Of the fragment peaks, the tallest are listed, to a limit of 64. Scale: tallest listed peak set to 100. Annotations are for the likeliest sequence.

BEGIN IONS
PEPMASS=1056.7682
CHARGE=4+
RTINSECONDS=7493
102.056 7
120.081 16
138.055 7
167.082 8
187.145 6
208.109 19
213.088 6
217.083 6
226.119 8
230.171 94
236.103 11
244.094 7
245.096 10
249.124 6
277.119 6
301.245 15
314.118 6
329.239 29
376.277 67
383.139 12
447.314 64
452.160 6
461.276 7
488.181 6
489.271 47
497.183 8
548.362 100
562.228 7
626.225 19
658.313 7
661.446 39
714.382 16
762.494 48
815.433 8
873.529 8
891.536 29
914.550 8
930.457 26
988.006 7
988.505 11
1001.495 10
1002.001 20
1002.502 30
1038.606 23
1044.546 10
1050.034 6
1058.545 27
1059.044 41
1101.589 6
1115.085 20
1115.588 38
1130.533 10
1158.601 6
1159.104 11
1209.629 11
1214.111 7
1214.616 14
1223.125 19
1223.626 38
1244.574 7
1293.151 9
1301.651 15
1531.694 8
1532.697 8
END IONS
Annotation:
376.28: y1 +K[TMT6plex]
447.31: y2 +A
548.36: y3 +T
661.45: y4 +L
762.49: y5 +T
891.54: y6 +E
1038.61: y7 +F
329.24: b1 +[TMT6plex]-V
489.27: b2 +C[Carbamidomethyl]
714.38: b4 +PQ
815.43: b5 +T
930.46: b6 +D
1001.50: b7 +A
1130.53: b8 +E
1244.57: b9 +N
1531.69: b12 +ATD
1002.00: b14++ +NK[TMT6plex]
1058.55: b15++ +L
1115.09: b16++ +I
1158.60: b17++ +S
1223.13: b18++ +E
873.53: y6-H2O
1050.03: b15-NH3++
1214.11: b18-H2O++
1214.62: b18-NH3++
301.25: a1
461.28: a2
217.08: internal TD
226.12: internal PQ
244.09: internal EN
245.10: internal PM[Oxidation]
249.12: internal EF-CO
277.12: internal EF
488.18: internal PM[Oxidation]NE
102.06: immonium E
120.08: immonium F
230.17: cleaved tag
1002.50: b14++ M+1
1059.04: b15++ M+1
1115.59: b16++ M+1
1159.10: b17++ M+1
1223.63: b18++ M+1
1532.70: b12 M+1
Ranked matches:
1) [TMT6plex]-VC[Carbamidomethyl]PQTDAENATDNK[TMT6plex]LISESS[Phospho]PM[Oxidation]NEFETLTAK[TMT6plex] | likely
2) [TMT6plex]-VC[Carbamidomethyl]PQTDAENATDNK[TMT6plex]LISES[Phospho]SPM[Oxidation]NEFETLTAK[TMT6plex] | unlikely
The doubt is over which residue is modified.

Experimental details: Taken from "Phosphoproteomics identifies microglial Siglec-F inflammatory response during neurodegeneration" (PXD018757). Species of origin: Mus musculus. Conditions of this sample: method: TMT labelled, phosphopeptide enrichment, LC-MS/MS. Digest: trypsin. The fragmentation method was HCD.